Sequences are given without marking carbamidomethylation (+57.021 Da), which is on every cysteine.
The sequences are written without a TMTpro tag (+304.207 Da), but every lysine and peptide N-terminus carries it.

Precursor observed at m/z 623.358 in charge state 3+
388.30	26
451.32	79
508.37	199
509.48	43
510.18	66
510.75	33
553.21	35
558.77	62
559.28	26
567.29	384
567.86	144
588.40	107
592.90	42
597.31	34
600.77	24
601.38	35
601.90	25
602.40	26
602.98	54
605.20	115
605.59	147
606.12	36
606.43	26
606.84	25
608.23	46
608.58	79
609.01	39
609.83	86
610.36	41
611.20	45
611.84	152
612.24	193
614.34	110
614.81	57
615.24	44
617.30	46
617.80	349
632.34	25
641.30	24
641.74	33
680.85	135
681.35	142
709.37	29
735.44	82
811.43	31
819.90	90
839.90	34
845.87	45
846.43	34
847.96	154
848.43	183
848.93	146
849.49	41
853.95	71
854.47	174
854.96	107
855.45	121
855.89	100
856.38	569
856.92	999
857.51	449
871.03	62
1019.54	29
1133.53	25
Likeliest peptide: RTAGNTNNLNGK
How sure: 90%
Mods: only the fixed ones; Theoretical neutral mass: 1867.0521 Da; Bonds covered: 4 of 11; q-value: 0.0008; Precursor neutral mass: 1867.052 Da; Residues the ladder does not order: R1-N7, L9-N10
Peak labels: 451.32 (y1), 508.37 (y2), 509.48 (y2 isotope), 567.29 (b8 2+), 609.83 (y9-NH3 2+ or y9-H2O 2+), 681.35 (b10 2+), 709.37 (b11 2+), 735.44 (y4), 1019.54 (b7), 1133.53 (b8)

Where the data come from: The sample material stems from Streptomyces formicae. Sample conditions: material: whole-cell biomass; medium: SFM agar; time: 5 days growth. The proteins had been digested by trypsin. The instrument was Orbitrap Eclipse, and the fragmentation method was CID. Fragments were measured at unit resolution, so match them within 0.5 m/z.